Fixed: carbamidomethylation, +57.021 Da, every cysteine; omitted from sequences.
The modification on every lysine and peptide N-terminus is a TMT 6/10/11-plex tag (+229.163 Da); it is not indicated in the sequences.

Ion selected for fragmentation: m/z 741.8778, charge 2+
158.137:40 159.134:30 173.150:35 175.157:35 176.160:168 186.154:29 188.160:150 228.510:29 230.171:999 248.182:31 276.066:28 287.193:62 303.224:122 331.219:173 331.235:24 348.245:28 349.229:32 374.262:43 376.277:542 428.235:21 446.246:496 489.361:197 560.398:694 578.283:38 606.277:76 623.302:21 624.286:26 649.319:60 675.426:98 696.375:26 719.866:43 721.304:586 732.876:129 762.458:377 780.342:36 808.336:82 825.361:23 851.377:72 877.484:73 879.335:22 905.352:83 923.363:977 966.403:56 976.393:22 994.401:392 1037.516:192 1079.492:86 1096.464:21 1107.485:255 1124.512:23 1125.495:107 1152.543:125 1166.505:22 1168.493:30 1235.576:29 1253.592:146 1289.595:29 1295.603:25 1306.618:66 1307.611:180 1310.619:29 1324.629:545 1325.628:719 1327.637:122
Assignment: TDCDSDALK [very high]
PTMs: only the fixed ones
Molecular formula: C55[13C]8H105N13[15N]2O23S
Calculated mass: 1481.7438 Da
Bonds covered: 8 of 8
Protein match: Histidine biosynthesis trifunctional protein (HIS4, P00815)
Position in protein: 211-219
Observed mass: 1481.741 Da
Order taken from the database: none
Assigned peaks: 376.277: y1 | 489.361: y2 | 560.398: y3 | 675.426: y4 | 762.458: y5 | 877.484: y6 | 1037.516: y7 | 1152.543: y8 | 331.219: b1 | 446.246: b2 | 606.277: b3 | 721.304: b4 | 808.336: b5 | 923.363: b6 | 994.401: b7 | 1107.485: b8 | 428.235: b2-H2O | 905.352: b6-H2O | 976.393: b7-H2O | 303.224: a1 | 578.283: a3 | 780.342: a5 | 966.403: a7 | 1079.492: a8 | 732.876: precursor-H2O(2+) | 276.066: int. DC | 230.171: cleaved tag

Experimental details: The material is from Saccharomyces cerevisiae. The study asks which nuclear proteins change in abundance in the earliest stages of replicative aging in budding yeast. Nuclei from young daughter cells (about 0-2 generations) and moderately aged mother cells (about 6-7 generations) from mini-chemostat aging devices were compared by TMT proteomics, with 5 biological replicates per group multiplexed together. Sample conditions: strain: BY4743 (diploid); material: isolated nuclei. Protease for the digest: trypsin. For these measurements the instrument was Q Exactive.